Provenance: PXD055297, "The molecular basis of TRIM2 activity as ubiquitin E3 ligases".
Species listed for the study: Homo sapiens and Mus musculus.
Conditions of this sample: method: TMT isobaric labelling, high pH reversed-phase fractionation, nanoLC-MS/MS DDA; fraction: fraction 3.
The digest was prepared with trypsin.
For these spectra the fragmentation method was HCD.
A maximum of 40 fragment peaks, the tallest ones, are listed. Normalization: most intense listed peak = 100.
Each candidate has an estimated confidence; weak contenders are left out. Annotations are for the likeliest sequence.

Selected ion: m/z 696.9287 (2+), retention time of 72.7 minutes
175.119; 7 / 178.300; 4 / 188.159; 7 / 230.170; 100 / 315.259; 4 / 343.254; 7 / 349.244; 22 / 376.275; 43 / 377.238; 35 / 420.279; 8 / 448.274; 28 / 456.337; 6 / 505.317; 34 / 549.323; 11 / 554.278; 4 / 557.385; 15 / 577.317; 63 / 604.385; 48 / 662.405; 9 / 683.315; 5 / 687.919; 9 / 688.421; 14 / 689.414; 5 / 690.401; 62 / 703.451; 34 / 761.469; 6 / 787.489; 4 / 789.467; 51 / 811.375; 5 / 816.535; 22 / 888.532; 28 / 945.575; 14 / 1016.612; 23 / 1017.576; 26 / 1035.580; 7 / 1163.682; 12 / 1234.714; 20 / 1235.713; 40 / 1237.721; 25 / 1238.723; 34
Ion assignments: y1 at 376.275; y2 at 505.317; y3 at 604.385; y4 at 703.451; y5 at 816.535; y6 at 945.575; y7 at 1016.612; b1 at 377.238; b2 at 448.274; b3 at 577.317; b4 at 690.401; b5 at 789.467; b6 at 888.532; b7 at 1017.576; a1 at 349.244; a2 at 420.279; a3 at 549.323; a4 at 662.405; a5 at 761.469; p-H2O^2 at 687.919; p-NH3^2 at 688.421; whole tag at 230.170
Possible identities:
#1 (+229.16)-FAELVVEK(+229.16): 0.99
Modified residues: a TMT 6/10/11-plex tag on the N-terminus and a TMT 6/10/11-plex tag on K8 | Mass error: -0.1 ppm | Share of listed intensity explained: 76% | Bond coverage: 7 of 7 | Stretches of unproven order: none